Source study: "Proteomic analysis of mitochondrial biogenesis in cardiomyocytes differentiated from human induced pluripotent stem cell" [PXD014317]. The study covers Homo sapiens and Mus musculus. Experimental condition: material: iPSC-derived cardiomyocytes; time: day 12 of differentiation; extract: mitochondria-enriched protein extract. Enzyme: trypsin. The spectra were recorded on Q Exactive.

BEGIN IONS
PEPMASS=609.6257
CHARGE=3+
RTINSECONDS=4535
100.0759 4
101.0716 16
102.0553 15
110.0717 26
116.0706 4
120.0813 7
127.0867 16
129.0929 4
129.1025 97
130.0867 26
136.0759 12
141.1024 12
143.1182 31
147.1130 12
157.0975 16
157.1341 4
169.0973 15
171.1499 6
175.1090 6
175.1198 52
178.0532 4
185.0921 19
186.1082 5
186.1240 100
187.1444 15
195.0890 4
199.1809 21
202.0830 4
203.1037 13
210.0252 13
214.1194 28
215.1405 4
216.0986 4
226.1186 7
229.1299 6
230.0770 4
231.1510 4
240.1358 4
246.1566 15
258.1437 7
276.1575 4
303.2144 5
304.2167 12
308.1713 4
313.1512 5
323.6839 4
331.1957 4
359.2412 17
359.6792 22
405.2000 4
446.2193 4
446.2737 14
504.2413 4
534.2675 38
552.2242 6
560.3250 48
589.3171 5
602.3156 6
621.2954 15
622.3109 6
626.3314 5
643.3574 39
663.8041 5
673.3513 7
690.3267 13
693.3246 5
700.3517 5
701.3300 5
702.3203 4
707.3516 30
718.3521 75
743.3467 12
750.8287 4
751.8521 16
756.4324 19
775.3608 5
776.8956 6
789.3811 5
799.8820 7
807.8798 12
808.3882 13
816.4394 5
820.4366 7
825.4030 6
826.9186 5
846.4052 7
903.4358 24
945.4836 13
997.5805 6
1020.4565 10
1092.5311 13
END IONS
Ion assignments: 175.1198 (y1 +R) | 534.2675 (y4 +PFD) | 621.2954 (y5 +S) | 718.3521 (y6 +P) | 359.6792 (y6^2+) | 789.3811 (y7 +A) | 846.4052 (y8 +G) | 903.4358 (y9 +G) | 750.8287 (y14^2+) | 214.1194 (b2 +NV) | 700.3517 (y6-H2O) | 701.3300 (y6-NH3) | 1020.4565 (b10-H2O) | 186.1240 (a2) | 226.1186 (int. GAP) | 308.1713 (int. LGH) | 313.1512 (int. GAPS) | 101.0716 (Imm-Q) | 110.0717 (Imm-H) | 120.0813 (Imm-F)
Candidate peptides:
  NVLGHM(+15.99)QQGGAPSPFDR (almost certain)
Formula: C77H119N25O25S; Theoretical neutral mass: 1825.8530 Da; Error: +1.3 ppm; Bonds covered: 9 of 16; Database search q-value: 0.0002; Order not shown by the fragments: N1-V2, G4-Q8, P14-D16